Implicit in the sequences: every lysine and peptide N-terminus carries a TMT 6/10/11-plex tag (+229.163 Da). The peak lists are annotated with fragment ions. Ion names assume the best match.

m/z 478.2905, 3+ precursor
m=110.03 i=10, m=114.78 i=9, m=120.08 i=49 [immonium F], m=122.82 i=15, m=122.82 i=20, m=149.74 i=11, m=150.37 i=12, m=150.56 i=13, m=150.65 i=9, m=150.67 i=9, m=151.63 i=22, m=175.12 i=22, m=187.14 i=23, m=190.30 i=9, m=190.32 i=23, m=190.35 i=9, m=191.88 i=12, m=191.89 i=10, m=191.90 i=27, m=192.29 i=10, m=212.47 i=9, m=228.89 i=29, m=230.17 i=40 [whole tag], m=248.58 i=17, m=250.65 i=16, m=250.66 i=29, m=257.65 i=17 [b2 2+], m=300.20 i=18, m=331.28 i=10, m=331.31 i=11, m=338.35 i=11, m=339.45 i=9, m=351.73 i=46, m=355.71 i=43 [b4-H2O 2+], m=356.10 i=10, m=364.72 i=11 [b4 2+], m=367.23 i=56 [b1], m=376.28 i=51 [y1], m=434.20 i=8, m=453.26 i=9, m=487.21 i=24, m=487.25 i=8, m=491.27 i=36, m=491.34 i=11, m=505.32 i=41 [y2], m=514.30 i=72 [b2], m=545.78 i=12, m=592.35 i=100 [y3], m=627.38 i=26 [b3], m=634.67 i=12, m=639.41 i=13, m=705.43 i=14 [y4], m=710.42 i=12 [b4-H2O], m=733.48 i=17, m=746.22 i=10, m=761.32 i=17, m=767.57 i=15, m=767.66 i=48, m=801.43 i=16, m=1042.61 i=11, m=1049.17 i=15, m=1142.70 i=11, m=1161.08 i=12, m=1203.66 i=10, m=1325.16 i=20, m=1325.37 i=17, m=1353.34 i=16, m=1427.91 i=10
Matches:
1. HFLTLSEK, 0.99
Formula: C61[13C]8H111N13[15N]2O17; Explained intensity: 38%; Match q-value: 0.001; Protein: Lipase (BWR10_06695, A0A1Y0E116); Location: 136-143; Species: Lacticaseibacillus rhamnosus; Observed mass: 1431.850 Da; Order taken from the database: none

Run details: Origin (species): Lacticaseibacillus rhamnosus. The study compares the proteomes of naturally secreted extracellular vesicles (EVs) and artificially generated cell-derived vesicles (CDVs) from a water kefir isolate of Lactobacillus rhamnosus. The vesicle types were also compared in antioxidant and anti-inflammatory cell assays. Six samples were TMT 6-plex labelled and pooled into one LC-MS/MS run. Conditions of this sample: strain: BS-Pro-8 (KCTC 15876BP); material: bacterial vesicles (extracellular vesicles and cell-derived vesicles, pooled); method: TMT 6-plex, nano-LC C18, Orbitrap Exploris 480; tmt channels: extracellular vesicles and cell-derived vesicles. Proteins were subjected to digestion with trypsin. Fragmentation used: HCD.